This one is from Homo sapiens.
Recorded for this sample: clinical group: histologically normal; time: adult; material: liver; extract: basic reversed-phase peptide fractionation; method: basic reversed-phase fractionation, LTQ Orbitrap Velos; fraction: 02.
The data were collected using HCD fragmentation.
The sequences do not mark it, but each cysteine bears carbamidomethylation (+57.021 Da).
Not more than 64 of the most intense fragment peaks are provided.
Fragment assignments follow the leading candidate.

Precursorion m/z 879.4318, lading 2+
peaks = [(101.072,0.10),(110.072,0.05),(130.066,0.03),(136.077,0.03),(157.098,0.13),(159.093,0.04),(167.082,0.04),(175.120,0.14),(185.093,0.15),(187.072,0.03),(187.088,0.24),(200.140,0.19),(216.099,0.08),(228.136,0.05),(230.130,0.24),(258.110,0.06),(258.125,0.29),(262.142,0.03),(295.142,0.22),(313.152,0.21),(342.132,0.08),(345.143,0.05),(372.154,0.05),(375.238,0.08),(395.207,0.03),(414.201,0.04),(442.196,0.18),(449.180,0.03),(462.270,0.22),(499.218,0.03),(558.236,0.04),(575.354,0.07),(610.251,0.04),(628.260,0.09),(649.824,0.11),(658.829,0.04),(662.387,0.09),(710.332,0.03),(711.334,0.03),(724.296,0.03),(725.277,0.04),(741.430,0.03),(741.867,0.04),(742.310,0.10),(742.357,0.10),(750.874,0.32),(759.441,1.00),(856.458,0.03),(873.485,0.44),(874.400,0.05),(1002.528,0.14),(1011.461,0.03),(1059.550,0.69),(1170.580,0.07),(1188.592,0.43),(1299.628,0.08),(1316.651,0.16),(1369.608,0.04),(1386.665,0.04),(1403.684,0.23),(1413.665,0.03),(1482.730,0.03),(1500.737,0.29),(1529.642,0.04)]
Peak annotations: 759.441 y7 | 1059.550 y10 | 873.485 y8 | 1188.592 y11 | 750.874 y14^2 | 1500.737 y14 | 258.125 b2 | 230.130 a2 | 1403.684 y13 | 462.270 y4 | 295.142 int(PSQ-H2O) | 313.152 int(PSQ) | 442.196 int(PSQE) | 1316.651 y12 | 185.093 int(PS) | 175.120 y1 | 1002.528 y9 | 157.098 int(PS-CO) | 649.824 y12-H2O^2 | 101.072 imm. Q | 742.357 y14-NH3^2 | 628.260 int(PSQEGQ(deam)) | 662.387 y6 | 375.238 y3 | 216.099 int(SQ) | 1299.628 y12-NH3 | 575.354 y5 | 1170.580 y11-H2O | 258.110 int(QE) | 345.143 int(SQE) | 741.867 y14-H2O^2 | 1386.665 y13-NH3 | 167.082 int(PS-H2O) | 159.093 imm. W | 658.829 y12^2 | 856.458 y8-NH3 | 499.218 int(PSQEG) | 187.072 int(EG) | 1482.730 y14-H2O | 741.430 y7-H2O
Assignment: AWPSQEGQ(deam)NPSLSSIR
Match confidence: 0.99
Molecular formula: C75H116N22O27; Monoisotopic mass: 1756.8380 Da; Mass error: +6.3 ppm; Bond coverage: 13 of 15; Source protein: Carbamoyl-phosphate synthase [ammonia], mitochondrial (CPS1, P31327); Species: Homo sapiens; Observed mass: 1756.849 Da